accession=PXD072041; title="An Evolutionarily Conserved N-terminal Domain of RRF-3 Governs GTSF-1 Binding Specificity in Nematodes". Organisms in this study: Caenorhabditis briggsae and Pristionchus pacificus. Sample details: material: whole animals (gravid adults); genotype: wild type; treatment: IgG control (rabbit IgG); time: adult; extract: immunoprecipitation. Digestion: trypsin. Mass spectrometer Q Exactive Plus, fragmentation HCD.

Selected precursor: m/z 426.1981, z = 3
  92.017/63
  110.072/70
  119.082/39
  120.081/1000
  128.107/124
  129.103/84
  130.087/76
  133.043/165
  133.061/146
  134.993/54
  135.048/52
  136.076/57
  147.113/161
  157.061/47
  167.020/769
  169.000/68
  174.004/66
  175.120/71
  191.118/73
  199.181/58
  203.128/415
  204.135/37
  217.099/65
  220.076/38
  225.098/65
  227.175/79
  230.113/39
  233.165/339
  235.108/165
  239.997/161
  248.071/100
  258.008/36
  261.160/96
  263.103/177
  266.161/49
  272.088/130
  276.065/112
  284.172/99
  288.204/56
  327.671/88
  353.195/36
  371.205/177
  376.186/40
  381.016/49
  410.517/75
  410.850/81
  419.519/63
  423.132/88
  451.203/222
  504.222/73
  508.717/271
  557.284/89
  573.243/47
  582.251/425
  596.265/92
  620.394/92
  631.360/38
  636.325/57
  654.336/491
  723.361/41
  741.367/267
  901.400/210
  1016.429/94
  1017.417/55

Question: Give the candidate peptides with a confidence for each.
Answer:
  IFDC[Carbamidomethyl]SPWSHK: almost certain

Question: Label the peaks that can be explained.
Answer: imm. F 120.08, y5+ 654.34, y9++ 582.25, a2+ 233.17, y8++ 508.72, y6+ 741.37, y7++ 451.20, y7+ 901.40, internal FD 263.10, y3+ 371.21, internal FD-CO 235.11, imm. C(cam) 133.04, y1+ 147.11, internal DC[Carbamidomethyl] 276.07, internal C[Carbamidomethyl]S 248.07, y2+ 284.17, b2+ 261.16, y8+ 1016.43, y4+ 557.28, internal FDC[Carbamidomethyl] 423.13, y5++ 327.67, y1-H2O+ 129.10, y1-NH3+ 130.09, imm. H 110.07, internal SH 225.10, y5-H2O+ 636.33, y2-H2O+ 266.16, y9-H2O++ 573.24, y6-H2O+ 723.36, b3+ 376.19, internal C[Carbamidomethyl]S-CO 220.08, y3-H2O+ 353.20

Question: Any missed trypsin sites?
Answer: No, none.

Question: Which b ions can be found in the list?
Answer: b2 and b3.